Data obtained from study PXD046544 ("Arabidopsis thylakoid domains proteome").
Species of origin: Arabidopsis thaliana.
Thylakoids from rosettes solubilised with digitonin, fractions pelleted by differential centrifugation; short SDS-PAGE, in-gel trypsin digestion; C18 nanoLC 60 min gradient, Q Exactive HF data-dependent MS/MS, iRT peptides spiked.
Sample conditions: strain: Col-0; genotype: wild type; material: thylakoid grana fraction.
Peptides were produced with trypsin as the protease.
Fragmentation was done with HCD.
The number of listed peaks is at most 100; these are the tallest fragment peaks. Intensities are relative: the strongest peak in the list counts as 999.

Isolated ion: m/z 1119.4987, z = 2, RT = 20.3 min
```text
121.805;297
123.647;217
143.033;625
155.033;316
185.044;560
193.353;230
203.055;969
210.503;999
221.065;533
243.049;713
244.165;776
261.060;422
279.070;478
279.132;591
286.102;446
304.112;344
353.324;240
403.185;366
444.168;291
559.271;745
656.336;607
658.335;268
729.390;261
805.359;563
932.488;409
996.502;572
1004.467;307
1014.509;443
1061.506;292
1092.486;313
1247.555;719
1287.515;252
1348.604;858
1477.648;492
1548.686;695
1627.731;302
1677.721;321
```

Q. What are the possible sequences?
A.
#1 SSEVSAEAETEGGSSTAVDEAPK - 99%

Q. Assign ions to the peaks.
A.
244.165 y2
286.102 b3-H2O
304.112 b3
403.185 b4
559.271 y5
658.335 y6
729.390 y7
1004.467 y10
1061.506 y11
1247.555 y13
1348.604 y14
1477.648 y15
1548.686 y16
1677.721 y17

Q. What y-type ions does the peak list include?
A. y2, y5, y6, y7, y10, y11, y13, y14, y15, y16 and y17.